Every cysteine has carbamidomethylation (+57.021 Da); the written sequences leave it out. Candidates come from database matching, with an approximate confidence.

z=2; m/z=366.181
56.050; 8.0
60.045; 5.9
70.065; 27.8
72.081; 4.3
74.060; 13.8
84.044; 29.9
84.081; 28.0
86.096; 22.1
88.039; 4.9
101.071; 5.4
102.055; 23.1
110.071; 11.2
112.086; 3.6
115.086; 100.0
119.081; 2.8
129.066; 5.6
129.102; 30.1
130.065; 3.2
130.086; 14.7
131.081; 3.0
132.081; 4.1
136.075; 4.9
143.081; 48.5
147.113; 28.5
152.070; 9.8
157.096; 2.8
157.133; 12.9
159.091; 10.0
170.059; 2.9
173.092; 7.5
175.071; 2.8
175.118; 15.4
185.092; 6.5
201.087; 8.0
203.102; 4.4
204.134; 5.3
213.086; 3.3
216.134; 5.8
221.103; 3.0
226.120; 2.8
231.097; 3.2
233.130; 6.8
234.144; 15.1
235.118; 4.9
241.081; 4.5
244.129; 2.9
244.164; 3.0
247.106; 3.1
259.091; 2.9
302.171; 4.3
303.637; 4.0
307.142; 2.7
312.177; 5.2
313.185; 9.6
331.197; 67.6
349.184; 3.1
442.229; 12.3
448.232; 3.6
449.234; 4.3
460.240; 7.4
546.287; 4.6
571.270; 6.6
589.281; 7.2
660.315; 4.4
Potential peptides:
#1 AAEEPSK (near certain, 99%)
Mods: none | Molecular formula: C30H50N8O13 | Matched intensity: 70% | Bonds covered: 6 of 6 | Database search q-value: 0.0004 | From protein: Myristoylated alanine-rich C-kinase substrate (MARCKS, P29966) | Position in protein: 257-263 | Precursor neutral mass: 730.347 Da
Ions assigned: 60.045 -> Imm-S; 70.065 -> Imm-P; 84.044 -> Imm-E-H2O; 84.081 -> Imm-K-NH3; 102.055 -> Imm-E; 115.086 -> a2; 129.102 -> y1-H2O; 130.086 -> y1-NH3; 143.081 -> b2; 147.113 -> y1; 157.096 -> internal PS-CO; 173.092 -> internal AE-CO; 185.092 -> internal PS; 201.087 -> internal AE; 216.134 -> y2-H2O; 231.097 -> internal EE-CO; 234.144 -> y2; 241.081 -> internal EE-H2O; 244.129 -> a3; 259.091 -> internal EE; 313.185 -> y3-H2O; 331.197 -> y3; 442.229 -> y4-H2O; 460.240 -> y4; 571.270 -> y5-H2O; 589.281 -> y5; 660.315 -> y6

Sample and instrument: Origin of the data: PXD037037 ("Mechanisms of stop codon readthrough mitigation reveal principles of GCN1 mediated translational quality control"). Species listed for the study: Caenorhabditis elegans and Homo sapiens. The proteins underwent trypsin digestion. Spectra were acquired by HCD fragmentation; the instrument was Q Exactive HF.